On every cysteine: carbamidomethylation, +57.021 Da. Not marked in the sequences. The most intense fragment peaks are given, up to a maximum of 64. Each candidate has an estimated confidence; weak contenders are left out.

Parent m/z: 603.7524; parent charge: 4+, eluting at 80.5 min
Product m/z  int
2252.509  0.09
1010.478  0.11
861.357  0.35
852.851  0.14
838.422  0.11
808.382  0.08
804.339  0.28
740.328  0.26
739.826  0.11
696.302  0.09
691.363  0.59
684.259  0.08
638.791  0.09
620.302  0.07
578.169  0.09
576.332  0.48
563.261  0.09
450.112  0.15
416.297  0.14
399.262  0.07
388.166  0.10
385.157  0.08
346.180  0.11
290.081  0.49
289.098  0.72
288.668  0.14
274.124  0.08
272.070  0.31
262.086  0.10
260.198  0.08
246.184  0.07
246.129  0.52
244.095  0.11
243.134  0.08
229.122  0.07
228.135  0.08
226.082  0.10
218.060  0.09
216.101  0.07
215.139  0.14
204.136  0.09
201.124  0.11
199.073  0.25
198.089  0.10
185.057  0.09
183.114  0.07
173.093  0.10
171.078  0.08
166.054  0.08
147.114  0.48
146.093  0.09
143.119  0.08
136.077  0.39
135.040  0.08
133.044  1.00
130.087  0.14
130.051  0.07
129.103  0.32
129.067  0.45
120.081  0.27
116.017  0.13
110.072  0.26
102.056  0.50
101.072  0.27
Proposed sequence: AGCECLNESDEHGFDN(deam)CLRK [very high]
Modified residues: deamidation on N16
Error: +9.5 ppm
Source protein: Thioredoxin-like protein 1 (TXNL1, O43396)
Protein positions: 133-152
Species: Homo sapiens
Order not shown by the fragments: A1-G2, E4-C5, E11-H12, G13-D15, L18-R19
Explained peaks: 147.114 y1, 416.297 y3, 576.332 y4, 288.668 y4^2+, 691.363 y5, 346.180 y5^2+, 1010.478 y8, 638.791 y10^2+, 696.302 y11^2+, 739.826 y12^2+, 804.339 y13^2+, 861.357 y14^2+, 129.067 b2, 289.098 b3, 578.169 b5, 129.103 y1-H2O, 130.087 y1-NH3, 852.851 y14-NH3^2+, 101.072 a2, 218.060 int GC, 226.082 int NE-H2O, 228.135 int LN, 244.095 int NE, 246.129 int CL-CO, 262.086 int CE-CO, 272.070 int CE-H2O, 274.124 int CL, 290.081 int CE, 388.166 int CLN, 450.112 int CEC, 102.056 imm(E), 110.072 imm(H), 120.081 imm(F), 133.044 imm(C(cam))

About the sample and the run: The sample analysed here came from Homo sapiens. Experimental condition: material: colorectal tissue, microdissected cells (FFPE); clinical group: adenoma. Peptides were produced with trypsin as the protease. Fragmentation method: HCD.